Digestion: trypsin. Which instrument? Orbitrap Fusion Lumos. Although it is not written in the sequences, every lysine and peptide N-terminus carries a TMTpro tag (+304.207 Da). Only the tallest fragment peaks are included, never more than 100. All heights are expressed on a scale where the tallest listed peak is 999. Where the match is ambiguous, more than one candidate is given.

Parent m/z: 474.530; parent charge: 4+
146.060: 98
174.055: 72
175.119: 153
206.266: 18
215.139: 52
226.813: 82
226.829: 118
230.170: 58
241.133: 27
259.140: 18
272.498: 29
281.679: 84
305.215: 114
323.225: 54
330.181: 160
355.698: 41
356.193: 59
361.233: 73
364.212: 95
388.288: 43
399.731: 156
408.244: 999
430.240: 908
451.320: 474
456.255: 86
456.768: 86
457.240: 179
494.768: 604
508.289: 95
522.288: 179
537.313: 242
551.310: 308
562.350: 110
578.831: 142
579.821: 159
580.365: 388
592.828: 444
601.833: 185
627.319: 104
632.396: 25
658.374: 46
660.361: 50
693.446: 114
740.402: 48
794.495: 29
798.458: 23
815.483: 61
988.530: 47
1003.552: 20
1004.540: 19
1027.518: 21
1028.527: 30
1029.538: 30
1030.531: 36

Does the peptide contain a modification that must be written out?
Yes. What should be reported: oxidation to kynurenine on W5.

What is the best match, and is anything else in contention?
  RHEAW(kyn)ITLEK (probable, 90%)

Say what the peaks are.
215.14,IT internal
281.68,y2-H2O(2+)
305.22,intact tag
330.18,b5(3+)
355.70,b3-NH3(2+)
364.21,b3(2+)
399.73,b4(2+)
451.32,y1
494.77,b5(2+)
551.31,b6(2+)
562.35,y2-H2O
580.37,y2
592.83,b7-H2O(2+)
601.83,b7(2+)
658.37,b8(2+)
693.45,y3
794.50,y4
798.46,b4
988.53,b5